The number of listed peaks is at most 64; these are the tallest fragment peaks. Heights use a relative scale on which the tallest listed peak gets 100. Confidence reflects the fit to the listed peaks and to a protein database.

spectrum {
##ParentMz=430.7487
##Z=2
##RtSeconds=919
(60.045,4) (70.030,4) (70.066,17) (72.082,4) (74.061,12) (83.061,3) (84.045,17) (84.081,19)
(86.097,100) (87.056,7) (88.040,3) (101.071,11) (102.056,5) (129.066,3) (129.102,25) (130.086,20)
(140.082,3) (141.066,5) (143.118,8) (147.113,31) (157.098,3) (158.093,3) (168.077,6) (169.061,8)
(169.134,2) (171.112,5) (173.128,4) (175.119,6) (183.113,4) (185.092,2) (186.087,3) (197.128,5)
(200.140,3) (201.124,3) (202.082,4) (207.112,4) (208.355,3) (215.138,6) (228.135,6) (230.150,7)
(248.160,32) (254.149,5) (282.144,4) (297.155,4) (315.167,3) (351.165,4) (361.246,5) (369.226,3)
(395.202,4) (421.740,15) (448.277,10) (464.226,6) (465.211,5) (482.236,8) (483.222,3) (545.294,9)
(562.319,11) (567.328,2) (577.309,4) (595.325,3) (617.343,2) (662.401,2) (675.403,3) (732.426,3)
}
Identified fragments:
147.113 y1 +K
248.160 y2 +T
361.246 y3 +L
448.277 y4 +S
562.319 y5 +N
675.403 y6 +L
732.426 y7 +G
186.087 b2 +QG
129.102 y1-18
130.086 y1-17
230.150 y2-18
545.294 y5-17
168.077 b2-18
169.061 b2-17
282.144 b3-17
395.202 b4-18
482.236 b5-18
483.222 b5-17
595.325 b6-18
101.071 a1
158.093 a2
421.740 prec-18(2+)
143.118 internal GL-28
171.112 internal GL
173.128 internal SL-28
183.113 internal SL-18
197.128 internal LT-18
200.140 internal LN-28
201.124 internal SL
202.082 internal NS
215.138 internal LT
228.135 internal LN
297.155 internal LNS-18
315.167 internal LNS
60.045 imm S
74.061 imm T
84.045 imm Q-17
84.081 imm K-17
86.097 imm L/I
87.056 imm N
Shortlist:
#1 QGLNSLTK [near certain, 99%]
PTMs: none; Formula: C36H65N11O13; Theoretical neutral mass: 859.4763 Da; Precursor error: +7.6 ppm; Explained intensity: 81%; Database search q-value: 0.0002; From protein: Glutathione S-transferase LANCL1 (LANCL1, A0ABI7Z5W9); Residues: 103-110; Neutral mass: 859.483 Da; Residues whose order the peaks leave open: none

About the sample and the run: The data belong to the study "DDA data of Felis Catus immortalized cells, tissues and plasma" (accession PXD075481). Derived from Felis catus. Sample conditions: material: brain tissue; health: healthy. For digestion, trypsin was used. The fragmentation method was HCD, and the measurements were made on Q Exactive HF.